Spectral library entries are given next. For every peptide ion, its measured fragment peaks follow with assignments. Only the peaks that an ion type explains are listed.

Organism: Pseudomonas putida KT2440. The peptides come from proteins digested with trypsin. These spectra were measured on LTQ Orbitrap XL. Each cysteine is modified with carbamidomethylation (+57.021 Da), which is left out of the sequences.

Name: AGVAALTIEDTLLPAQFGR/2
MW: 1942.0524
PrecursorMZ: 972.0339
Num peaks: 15
228.134 69 b3
299.173 77 b4
342.214 71 a5
370.207 145 b5
483.292 35 b6
566.328 210 b7-H2O
675.357 999 y6
679.411 33 b8-H2O
788.438 251 y7
1002.562 122 y9
1117.601 144 y10
1246.639 457 y11
1359.734 222 y12
1460.768 426 y13
1573.839 70 y14
Match confidence: 99%

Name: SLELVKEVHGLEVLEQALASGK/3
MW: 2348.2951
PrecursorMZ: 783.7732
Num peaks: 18
173.128 999 a2
201.123 619 b2
291.165 321 y3
330.166 514 b3
362.202 161 y4
443.249 167 b4
546.805 340 b10++
667.870 688 b12++
674.380 146 y7
717.401 378 b13++
803.420 418 y8
904.489 483 y17++
916.517 373 y9
954.029 242 y18++
1015.583 229 y10
1075.093 73 y20++
1144.632 148 y11
1314.726 160 y13
Match confidence: 99%